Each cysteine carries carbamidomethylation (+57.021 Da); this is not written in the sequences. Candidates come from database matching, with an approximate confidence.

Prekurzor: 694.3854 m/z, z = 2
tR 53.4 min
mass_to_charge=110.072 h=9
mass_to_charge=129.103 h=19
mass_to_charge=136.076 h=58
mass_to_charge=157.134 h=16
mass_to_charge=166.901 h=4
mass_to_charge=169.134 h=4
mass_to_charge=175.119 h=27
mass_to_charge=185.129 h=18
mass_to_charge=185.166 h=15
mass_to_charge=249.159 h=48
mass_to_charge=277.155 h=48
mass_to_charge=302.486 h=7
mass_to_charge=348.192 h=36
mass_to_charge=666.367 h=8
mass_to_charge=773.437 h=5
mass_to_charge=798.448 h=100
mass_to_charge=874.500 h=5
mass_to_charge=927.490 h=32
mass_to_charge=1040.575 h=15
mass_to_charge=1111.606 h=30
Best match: YLAIEPQSPTLR (prob. 90%)
Monoisotopic mass: 1386.7507 Da | Explained intensity: 85% | Precursor neutral mass: 1386.756 Da | Order taken from the database: Y1-L2, P6-L11
Fragment annotation: 798.448 [y7], 136.076 [Y immonium], 277.155 [b2], 249.159 [a2], 348.192 [b3], 927.490 [y8], 1111.606 [y10], 175.119 [y1], 185.129 [int(LA)], 157.134 [int(LA-CO)], 1040.575 [y9]

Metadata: The sample under study is from Microbacterium sp. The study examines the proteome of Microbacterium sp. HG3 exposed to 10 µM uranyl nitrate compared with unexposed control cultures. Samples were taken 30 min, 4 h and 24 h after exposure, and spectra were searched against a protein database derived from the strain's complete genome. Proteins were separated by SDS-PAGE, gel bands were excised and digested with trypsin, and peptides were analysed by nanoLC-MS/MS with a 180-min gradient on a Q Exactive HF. Sample conditions: strain: HG3. Digestion was done with trypsin. The mass spectrometer used for acquisition was Q Exactive HF.